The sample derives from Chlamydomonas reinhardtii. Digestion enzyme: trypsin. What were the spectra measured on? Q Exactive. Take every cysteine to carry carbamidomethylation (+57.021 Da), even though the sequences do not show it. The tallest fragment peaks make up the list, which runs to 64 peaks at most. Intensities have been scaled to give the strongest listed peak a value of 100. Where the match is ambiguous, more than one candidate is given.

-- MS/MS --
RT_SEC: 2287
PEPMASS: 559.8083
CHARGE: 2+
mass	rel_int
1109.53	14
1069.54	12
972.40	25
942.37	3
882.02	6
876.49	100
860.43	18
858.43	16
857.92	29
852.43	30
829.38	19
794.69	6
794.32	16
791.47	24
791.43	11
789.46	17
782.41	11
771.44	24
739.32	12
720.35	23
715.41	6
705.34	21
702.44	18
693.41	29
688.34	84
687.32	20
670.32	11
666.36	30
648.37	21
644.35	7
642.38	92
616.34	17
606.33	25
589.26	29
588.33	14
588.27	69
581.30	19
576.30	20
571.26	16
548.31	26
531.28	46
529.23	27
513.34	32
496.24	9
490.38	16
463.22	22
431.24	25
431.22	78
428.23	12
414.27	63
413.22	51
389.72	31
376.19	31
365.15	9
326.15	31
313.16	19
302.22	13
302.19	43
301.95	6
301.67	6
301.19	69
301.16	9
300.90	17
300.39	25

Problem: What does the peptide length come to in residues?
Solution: 10 residues in total.

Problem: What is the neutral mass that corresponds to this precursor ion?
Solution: The value is 1117.602 Da, the product of (m/z − 1.00728) and 2.

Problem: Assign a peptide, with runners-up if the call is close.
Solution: ELSFEVLPGK, 0.99

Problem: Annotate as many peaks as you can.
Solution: y3 301.19, y4 414.27, y5 513.34, y6 642.38, y7 789.46, y8 876.49, b6 705.34, y7-H2O 771.44, b5-H2O 588.27, b6-H2O 687.32, internal FEV 376.19

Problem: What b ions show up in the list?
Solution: b6.

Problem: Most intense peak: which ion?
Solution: The identity of the m/z 876.49 peak is y8: the last 8 residues (SFEVLPGK), charge 1+.

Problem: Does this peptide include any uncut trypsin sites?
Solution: Count: 0.